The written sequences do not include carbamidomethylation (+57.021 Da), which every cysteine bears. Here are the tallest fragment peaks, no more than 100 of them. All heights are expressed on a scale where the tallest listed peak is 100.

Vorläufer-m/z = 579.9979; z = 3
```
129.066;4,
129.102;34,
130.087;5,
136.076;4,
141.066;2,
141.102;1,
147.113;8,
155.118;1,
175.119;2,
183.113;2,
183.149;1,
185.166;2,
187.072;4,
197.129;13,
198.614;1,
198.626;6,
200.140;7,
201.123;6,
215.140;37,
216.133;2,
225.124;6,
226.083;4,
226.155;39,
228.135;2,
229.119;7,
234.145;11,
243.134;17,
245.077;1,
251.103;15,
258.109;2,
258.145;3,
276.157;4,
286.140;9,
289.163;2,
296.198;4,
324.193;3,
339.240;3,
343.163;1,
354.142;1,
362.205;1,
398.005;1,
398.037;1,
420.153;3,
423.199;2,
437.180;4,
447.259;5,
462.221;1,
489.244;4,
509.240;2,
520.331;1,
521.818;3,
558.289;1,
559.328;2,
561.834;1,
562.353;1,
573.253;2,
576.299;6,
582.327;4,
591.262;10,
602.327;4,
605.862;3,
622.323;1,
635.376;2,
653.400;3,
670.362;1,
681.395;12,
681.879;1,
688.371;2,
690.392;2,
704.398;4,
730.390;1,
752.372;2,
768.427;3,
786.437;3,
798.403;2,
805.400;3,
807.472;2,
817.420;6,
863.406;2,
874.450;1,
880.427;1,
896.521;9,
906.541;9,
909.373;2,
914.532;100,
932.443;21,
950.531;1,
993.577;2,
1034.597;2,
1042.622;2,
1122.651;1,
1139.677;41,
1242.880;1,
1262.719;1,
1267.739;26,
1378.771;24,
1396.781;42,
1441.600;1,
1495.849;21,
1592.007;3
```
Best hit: ELVEGAPKPLKENVSK - 99%
Modifications: none
Formula: C77H132N20O25
Intensity explained: 72%
Backbone bonds with an ion: 12 of 15
Source protein: Large ribosomal subunit protein bL12 (rplL, A0A0B7GZL7)
Position in protein: 94-109
Precursor neutral mass: 1736.972 Da
Stretches of unproven order: E1-L2, P9-L10, N13-V14
Marked peaks: 129.07: int GA, 129.10: y(1)-H2O, 130.09: y(1)-NH3, 147.11: y(1), 187.07: int EG, 201.12: int VE-CO, 215.14: a(2), 216.13: y(2)-H2O, 225.12: b(2)-H2O, 226.16: int PK, 229.12: int VE, 234.15: y(2), 243.13: b(2), 258.11: int EGA, 258.15: int KE, 286.14: int VEG, 324.19: b(3)-H2O, 339.24: int KPL, 447.26: y(4), 521.82: y(9)++, 558.29: y(5)-H2O, 561.83: y(10)-NH3++, 576.30: y(5), 582.33: int PLKEN, 605.86: y(11)++, 681.40: int PLKENV, 704.40: y(6), 896.52: y(8)-H2O, 914.53: y(8), 1034.60: b(10), 1042.62: y(9), 1122.65: y(10)-NH3, 1139.68: y(10), 1267.74: y(12), 1378.77: y(13)-H2O, 1396.78: y(13), 1495.85: y(14)
Likely interfering peptide: NIDSQIAENR (2+), giving 175.12: y(1), 228.14: b(2), 289.16: y(2), 343.16: b(3), 489.24: y(4), 602.33: y(5), 730.39: y(6), 817.42: y(7), 932.44: y(8)

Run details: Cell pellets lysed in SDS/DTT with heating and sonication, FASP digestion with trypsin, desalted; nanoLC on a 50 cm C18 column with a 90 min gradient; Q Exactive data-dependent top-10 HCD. Experimental condition: organism: Treponema phagedenis; material: cell pellet. The protease used was trypsin. Instrument = Q Exactive.